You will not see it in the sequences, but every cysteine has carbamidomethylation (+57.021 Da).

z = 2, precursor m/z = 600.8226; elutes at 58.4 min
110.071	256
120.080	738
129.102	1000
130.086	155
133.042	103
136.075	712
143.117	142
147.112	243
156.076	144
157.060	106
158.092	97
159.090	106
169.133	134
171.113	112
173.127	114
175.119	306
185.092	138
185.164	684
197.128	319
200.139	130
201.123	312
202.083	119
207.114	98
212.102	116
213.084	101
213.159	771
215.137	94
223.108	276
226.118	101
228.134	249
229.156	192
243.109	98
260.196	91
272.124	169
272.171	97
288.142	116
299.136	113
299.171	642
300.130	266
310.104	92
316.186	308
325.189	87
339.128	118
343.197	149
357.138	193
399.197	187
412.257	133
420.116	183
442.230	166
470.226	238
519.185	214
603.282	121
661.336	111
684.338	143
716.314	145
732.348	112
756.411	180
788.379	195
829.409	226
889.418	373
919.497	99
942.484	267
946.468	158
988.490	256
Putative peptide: IVVTGGAGFVGSH (prob. 0.99)
Calculated mass: 1199.6299 Da
Mass error: +0.6 ppm
Bond coverage: 8 of 12
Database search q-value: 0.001
Measured neutral mass: 1199.631 Da
Peptide ends: one end was not made by the enzyme
Fragment annotation: 110.071 immonium H, 120.080 immonium F, 156.076 y1, 185.164 a2, 213.159 b2, 243.109 y2, 300.130 y3, 399.197 y4, 603.282 y6, 788.379 y9, 889.418 y10, 988.490 y11

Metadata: Sample species: Arabidopsis thaliana. The study asks how blue light intensity reaches the Arabidopsis circadian clock, showing that CRY2 binds the clock protein PRR9 and limits its phosphorylation. Immunoprecipitation-mass spectrometry of PRR9-GFP from blue-light-exposed transgenic seedlings, in biological replicates, was used to map in vivo PRR9 phosphorylation sites. Conditions of this sample: genotype: PRR9:PRR9-GFP transgenic; material: seedlings; treatment: blue light 40 µmol m-2 s-1; time: 5 h blue light from ZT0 (ZT5); medium: MS medium with 3% sucrose; extract: GFP-Trap immunoprecipitation of PRR9-GFP, on-bead trypsin digest. The enzyme used for digestion was trypsin. The instrument in this experiment was Orbitrap Fusion Lumos; ions were fragmented by HCD.